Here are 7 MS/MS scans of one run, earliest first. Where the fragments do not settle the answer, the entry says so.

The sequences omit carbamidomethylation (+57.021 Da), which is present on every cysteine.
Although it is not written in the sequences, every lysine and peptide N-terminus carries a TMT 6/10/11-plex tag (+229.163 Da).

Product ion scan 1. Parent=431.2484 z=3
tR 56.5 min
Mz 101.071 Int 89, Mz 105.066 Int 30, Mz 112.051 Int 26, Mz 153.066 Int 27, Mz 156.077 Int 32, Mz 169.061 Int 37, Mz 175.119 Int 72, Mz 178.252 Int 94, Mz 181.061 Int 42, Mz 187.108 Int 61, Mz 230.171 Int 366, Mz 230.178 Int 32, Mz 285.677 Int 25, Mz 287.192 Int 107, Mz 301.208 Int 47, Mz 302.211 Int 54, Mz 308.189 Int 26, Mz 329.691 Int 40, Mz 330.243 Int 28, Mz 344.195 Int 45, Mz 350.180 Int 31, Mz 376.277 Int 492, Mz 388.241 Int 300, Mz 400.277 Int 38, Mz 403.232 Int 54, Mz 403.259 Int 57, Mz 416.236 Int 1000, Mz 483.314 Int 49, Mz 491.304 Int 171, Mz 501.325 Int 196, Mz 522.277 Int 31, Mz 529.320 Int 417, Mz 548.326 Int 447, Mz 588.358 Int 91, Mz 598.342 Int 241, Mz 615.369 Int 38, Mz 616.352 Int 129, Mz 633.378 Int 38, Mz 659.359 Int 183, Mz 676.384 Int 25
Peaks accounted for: 376.277 = y1 | 491.304 = y2 | 548.326 = y3 | 676.384 = y4 | 287.192 = b1 | 416.236 = b2 | 529.320 = b3 | 616.352 = b4 | 659.359 = y4-NH3 | 329.691 = y4-H2O 2+ | 598.342 = b4-H2O | 388.241 = a2 | 501.325 = a3 | 588.358 = a4 | 101.071 = imm Q | 230.171 = tag ion
Call: GELSQGDK (99%)

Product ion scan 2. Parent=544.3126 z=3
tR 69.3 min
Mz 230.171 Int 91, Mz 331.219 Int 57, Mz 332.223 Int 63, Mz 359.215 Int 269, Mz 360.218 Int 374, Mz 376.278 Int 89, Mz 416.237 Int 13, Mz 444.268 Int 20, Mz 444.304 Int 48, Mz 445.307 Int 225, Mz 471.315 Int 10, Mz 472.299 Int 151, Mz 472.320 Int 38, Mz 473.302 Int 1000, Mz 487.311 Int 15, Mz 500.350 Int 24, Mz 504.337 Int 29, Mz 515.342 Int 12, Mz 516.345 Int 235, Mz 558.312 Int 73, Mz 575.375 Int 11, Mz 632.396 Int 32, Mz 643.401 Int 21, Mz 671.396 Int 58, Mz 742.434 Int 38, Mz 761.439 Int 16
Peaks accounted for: 376.278 = y1 | 504.337 = y2 | 575.375 = y3 | 632.396 = y4 | 761.439 = y5 | 444.268 = b2 | 558.312 = b3 | 671.396 = b4 | 742.434 = b5 | 487.311 = y2-NH3 | 643.401 = a4 | 230.171 = tag ion
Call: VDNLAQEGAQK (90%)

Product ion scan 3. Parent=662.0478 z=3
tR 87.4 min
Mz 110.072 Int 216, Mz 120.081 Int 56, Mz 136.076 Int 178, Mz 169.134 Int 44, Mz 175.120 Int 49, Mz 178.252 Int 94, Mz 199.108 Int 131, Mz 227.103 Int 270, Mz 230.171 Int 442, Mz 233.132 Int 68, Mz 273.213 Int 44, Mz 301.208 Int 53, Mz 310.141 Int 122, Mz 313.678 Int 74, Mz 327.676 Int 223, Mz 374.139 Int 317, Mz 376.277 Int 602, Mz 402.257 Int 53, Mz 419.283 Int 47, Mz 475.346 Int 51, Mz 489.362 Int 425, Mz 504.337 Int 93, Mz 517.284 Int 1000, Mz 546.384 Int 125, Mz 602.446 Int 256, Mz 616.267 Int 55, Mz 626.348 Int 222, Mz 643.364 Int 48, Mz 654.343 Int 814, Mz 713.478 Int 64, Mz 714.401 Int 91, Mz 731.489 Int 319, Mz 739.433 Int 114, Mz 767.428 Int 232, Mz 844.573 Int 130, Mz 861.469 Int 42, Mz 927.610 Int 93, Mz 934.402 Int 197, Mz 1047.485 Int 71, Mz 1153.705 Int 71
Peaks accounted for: 376.277 = y1 | 489.362 = y2 | 602.446 = y3 | 731.489 = y4 | 844.573 = y5 | 301.208 = b1 | 402.257 = b2 | 517.284 = b3 | 654.343 = b4 | 327.676 = b4 2+ | 767.428 = b5 | 713.478 = y4-H2O | 927.610 = y6-CH4SO | 1153.705 = y8-CH4SO | 273.213 = a1 | 626.348 = a4 | 739.433 = a5 | 199.108 = internal-PE-CO | 227.103 = internal-PE | 374.139 = internal-PEM[Oxidation] | 616.267 = internal-PEM[Oxidation]IE | 110.072 = imm H | 230.171 = tag ion
Call: ATDHIPEM[Oxidation]IEIIK (99%)

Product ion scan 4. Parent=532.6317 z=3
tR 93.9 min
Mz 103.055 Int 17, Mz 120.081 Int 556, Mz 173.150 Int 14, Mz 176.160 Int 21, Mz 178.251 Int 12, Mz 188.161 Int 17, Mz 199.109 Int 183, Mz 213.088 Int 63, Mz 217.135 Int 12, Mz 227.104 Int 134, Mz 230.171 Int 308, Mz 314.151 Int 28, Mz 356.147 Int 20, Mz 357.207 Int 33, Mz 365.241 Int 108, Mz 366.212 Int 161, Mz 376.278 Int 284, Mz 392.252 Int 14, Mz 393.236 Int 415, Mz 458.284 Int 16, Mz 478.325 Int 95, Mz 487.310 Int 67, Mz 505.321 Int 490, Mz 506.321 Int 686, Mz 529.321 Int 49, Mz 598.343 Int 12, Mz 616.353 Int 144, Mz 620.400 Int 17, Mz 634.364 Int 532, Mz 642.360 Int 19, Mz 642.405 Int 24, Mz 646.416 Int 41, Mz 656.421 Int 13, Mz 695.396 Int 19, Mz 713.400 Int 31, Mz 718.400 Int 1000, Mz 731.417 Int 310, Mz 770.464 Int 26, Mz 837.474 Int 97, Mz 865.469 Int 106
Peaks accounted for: 376.278 = y1 | 505.321 = y2 | 634.364 = y3 | 731.417 = y4 | 366.212 = y4 2+ | 393.236 = b1 | 506.321 = b2 | 718.400 = b4 | 865.469 = b5 | 487.310 = y2-H2O | 616.353 = y3-H2O | 713.400 = y4-H2O | 357.207 = y4-H2O 2+ | 365.241 = a1 | 478.325 = a2 | 837.474 = a5 | 199.109 = internal-PE-CO | 213.088 = internal-PD | 227.104 = internal-PE | 356.147 = internal-PEE | 120.081 = imm F | 230.171 = tag ion
Call: YLPDFPEEK (99%)

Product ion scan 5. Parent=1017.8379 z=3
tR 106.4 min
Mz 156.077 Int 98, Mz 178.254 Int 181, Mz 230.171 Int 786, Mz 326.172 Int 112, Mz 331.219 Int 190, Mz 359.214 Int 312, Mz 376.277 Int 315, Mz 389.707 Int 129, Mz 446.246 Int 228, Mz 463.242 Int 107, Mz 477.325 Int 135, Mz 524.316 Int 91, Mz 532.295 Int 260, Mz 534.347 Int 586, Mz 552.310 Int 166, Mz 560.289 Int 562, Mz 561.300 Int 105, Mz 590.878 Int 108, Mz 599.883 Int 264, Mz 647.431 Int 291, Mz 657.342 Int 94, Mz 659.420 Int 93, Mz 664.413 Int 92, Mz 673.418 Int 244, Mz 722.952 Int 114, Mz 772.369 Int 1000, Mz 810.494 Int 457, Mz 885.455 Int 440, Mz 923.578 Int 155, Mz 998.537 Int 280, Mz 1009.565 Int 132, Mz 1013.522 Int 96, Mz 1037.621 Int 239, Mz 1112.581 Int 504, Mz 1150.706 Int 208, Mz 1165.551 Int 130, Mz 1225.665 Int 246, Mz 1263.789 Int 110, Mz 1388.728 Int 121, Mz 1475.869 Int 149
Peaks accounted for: 1165.551 = y10 | 552.310 = b3 | 389.707 = b5 2+ | 463.242 = b6 2+ | 561.300 = b8-H2O 2+ | 524.316 = a3 | 230.171 = tag ion
Call: ANHPEFITVDFSGELPYSLASEQDR (60%)
Likely also present: ESNPDILNIYLGTK, 2+, precursor 1018.08. Ions: 376.277 = y1 | 446.246 = b2 | 477.325 = y2 | 534.347 = y3 | 560.289 = b3 | 647.431 = y4 | 657.342 = b4 | 772.369 = b5 | 810.494 = y5 | 885.455 = b6 | 923.578 = y6 | 998.537 = b7 | 1037.621 = y7 | 1112.581 = b8 | 1150.706 = y8 | 1225.665 = b9 | 1263.789 = y9 | 1388.728 = b10 | 1475.869 = y11

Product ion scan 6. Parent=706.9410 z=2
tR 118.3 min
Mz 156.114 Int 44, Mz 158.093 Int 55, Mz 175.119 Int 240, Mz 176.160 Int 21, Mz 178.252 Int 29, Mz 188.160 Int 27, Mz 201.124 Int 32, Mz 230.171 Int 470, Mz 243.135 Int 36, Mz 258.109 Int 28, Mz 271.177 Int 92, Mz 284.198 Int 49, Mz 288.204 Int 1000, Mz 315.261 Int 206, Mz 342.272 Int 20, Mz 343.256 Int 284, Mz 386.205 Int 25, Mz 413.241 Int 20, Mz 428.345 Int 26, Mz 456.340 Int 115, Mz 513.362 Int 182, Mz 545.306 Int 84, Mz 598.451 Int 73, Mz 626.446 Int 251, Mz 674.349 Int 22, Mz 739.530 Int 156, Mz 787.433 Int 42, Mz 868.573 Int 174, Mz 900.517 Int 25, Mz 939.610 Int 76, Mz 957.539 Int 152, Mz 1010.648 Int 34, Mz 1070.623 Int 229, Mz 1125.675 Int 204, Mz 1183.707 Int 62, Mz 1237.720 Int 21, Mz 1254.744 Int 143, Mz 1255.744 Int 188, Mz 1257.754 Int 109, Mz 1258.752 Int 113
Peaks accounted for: 175.119 = y1 | 288.204 = y2 | 545.306 = y5 | 674.349 = y6 | 787.433 = y7 | 900.517 = y8 | 957.539 = y9 | 1070.623 = y10 | 343.256 = b1 | 456.340 = b2 | 513.362 = b3 | 626.446 = b4 | 739.530 = b5 | 868.573 = b6 | 939.610 = b7 | 1010.648 = b8 | 1125.675 = b9 | 158.093 = y1-NH3 | 271.177 = y2-NH3 | 386.205 = y3-NH3 | 315.261 = a1 | 428.345 = a2 | 598.451 = a4 | 243.135 = internal-LE | 258.109 = internal-AAD | 284.198 = internal-IGL | 413.241 = internal-GLLE | 230.171 = tag ion
Call: IIGLLEAADLR (99%)

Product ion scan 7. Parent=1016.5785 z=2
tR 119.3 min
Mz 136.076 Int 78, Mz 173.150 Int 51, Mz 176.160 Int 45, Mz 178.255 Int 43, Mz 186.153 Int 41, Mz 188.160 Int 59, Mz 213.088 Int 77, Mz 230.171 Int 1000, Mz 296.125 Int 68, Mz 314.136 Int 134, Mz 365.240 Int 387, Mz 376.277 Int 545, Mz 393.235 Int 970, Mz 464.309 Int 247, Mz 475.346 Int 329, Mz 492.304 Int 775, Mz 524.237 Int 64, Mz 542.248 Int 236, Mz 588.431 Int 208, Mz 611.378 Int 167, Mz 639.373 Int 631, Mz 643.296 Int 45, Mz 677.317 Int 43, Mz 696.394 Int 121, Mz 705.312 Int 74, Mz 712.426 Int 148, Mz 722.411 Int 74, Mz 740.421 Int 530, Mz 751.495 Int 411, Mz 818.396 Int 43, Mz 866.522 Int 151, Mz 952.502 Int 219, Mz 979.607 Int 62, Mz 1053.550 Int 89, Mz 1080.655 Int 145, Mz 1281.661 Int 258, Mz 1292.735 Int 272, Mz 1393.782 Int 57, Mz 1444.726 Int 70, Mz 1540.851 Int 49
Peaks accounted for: 376.277 = y1 | 475.346 = y2 | 588.431 = y3 | 751.495 = y4 | 866.522 = y5 | 979.607 = y6 | 1080.655 = y7 | 1292.735 = y9 | 1393.782 = y10 | 1540.851 = y11 | 393.235 = b1 | 492.304 = b2 | 639.373 = b3 | 740.421 = b4 | 952.502 = b6 | 1053.550 = b7 | 1281.661 = b9 | 1444.726 = b10 | 722.411 = b4-H2O | 365.240 = a1 | 464.309 = a2 | 611.378 = a3 | 712.426 = a4 | 213.088 = internal-PD | 296.125 = internal-TPD-H2O | 314.136 = internal-TPD | 542.248 = internal-PDTLD | 705.312 = internal-PDTLDY | 136.076 = imm Y | 230.171 = tag ion
Call: YVFTPDTLDYLVK (99%)

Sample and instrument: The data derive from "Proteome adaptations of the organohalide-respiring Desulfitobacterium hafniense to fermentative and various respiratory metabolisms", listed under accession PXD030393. Sample: Desulfitobacterium hafniense DCB-2. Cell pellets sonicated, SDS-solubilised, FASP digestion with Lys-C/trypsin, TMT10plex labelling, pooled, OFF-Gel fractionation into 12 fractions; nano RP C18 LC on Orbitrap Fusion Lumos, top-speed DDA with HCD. The sample: strain: DCB-2; material: cells; extract: OFF-Gel peptide fraction; fraction: 01. The digest was prepared with trypsin. The measurements used Orbitrap Fusion Lumos as the mass spectrometer and HCD for fragmentation.